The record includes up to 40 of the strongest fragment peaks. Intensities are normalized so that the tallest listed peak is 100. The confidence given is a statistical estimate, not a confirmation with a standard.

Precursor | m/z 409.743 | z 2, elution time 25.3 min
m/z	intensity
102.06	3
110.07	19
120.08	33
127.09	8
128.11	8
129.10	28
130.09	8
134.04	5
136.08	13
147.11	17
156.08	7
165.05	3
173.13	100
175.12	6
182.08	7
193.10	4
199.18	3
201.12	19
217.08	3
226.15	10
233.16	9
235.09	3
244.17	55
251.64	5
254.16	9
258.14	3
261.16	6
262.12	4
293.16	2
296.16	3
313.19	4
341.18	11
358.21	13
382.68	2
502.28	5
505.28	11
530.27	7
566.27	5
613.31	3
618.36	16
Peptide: SLLFNPK
P(correct): 99%
PTMs: none; Formula: C39H63N9O10; Monoisotopic mass: 817.4698 Da; Bonds covered: 5 of 6; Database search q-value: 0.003; Neutral mass: 817.471 Da; Specificity: one end was not made by the enzyme; Residues whose order the peaks leave open: S1-L2
Annotated peaks:
  120.08 imm. F
  129.10 y1-H2O
  130.09 y1-NH3
  147.11 y1
  173.13 a2
  201.12 b2
  226.15 y2-H2O
  233.16 internal LF-CO
  244.17 y2
  261.16 internal LF
  262.12 internal FN
  341.18 y3-NH3
  358.21 y3
  505.28 y4
  618.36 y5

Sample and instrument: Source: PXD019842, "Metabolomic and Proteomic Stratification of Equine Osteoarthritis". The sample was taken from Equus caballus. Recorded for this sample: material: synovial fluid; extract: ProteoMiner depleted. The proteins had been digested by trypsin. Source instrument: Q Exactive.